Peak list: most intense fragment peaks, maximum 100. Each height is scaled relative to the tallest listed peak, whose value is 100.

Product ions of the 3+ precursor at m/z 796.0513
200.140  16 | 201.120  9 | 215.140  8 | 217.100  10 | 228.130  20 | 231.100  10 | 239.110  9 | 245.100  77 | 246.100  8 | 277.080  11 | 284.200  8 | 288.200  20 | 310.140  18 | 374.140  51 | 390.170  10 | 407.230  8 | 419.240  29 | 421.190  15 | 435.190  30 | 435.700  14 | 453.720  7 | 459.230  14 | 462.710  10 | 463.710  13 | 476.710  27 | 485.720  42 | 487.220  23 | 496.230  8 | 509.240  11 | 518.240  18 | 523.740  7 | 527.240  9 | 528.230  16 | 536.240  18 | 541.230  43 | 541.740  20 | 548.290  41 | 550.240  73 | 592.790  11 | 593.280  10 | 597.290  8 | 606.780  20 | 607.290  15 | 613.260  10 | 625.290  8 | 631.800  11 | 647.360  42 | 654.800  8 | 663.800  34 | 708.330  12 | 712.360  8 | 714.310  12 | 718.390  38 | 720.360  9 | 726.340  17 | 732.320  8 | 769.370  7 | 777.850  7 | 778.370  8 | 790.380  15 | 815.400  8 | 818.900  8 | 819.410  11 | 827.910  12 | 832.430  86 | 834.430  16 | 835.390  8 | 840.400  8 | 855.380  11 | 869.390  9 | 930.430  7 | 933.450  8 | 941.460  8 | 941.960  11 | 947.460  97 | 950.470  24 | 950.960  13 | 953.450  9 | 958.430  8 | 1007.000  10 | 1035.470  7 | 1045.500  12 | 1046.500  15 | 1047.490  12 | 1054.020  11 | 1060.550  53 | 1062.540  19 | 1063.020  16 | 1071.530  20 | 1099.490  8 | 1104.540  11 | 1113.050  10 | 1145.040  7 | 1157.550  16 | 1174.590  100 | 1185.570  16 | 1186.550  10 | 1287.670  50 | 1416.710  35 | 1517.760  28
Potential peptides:
1) PM[Oxidation]EISGTHTEINLDNAVEMIR 0.90
2) P[Oxidation]MEISGTHTEINLDNAVEMIR 0.05
The fragments leave the site open.
PTMs: oxidation on M2
Mass error: +0.7 ppm
Matched intensity: 71%
Cleavages seen: 17 of 20
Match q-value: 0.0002
Organism: Rattus norvegicus
Neutral mass: 2385.132 Da
Peak assignments (top candidate): 217.100: a2, 245.100: b2, 288.200: y2, 310.140: b3-CH4SO, 374.140: b3, 390.170: internal M[Oxidation]EI, 419.240: y3, 435.190: b8 2+, 459.230: a4, 476.710: b9-H2O 2+, 485.720: b9 2+, 487.220: b4, 541.230: b10-H2O 2+, 548.290: y4, 550.240: b10 2+, 606.780: b11 2+, 613.260: b6-H2O, 647.360: y5, 654.800: b12-H2O 2+, 663.800: b12 2+, 714.310: b7-H2O, 718.390: y6, 732.320: b7, 777.850: b14 2+, 790.380: parent-NH3 3+, 815.400: y7-NH3, 818.900: y14-H2O 2+, 819.410: y14-NH3 2+, 827.910: y14 2+, 832.430: y7, 869.390: b8, 930.430: y8-NH3, 941.460: y17-H2O 2+, 941.960: y17-NH3 2+, 947.460: y8, 950.470: y17 2+, 1007.000: y18 2+, 1035.470: b10-CH4SO, 1060.550: y9, 1062.540: y19-H2O 2+, 1063.020: y19-NH3 2+, 1071.530: y19 2+, 1099.490: b10, 1113.050: y20-CH4SO 2+, 1145.040: y20 2+, 1157.550: y10-NH3, 1174.590: y10, 1287.670: y11, 1416.710: y12, 1517.760: y13

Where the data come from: The specimen is from Rattus norvegicus. Protein digestion was performed with trypsin. Measured on Q Exactive HF-X.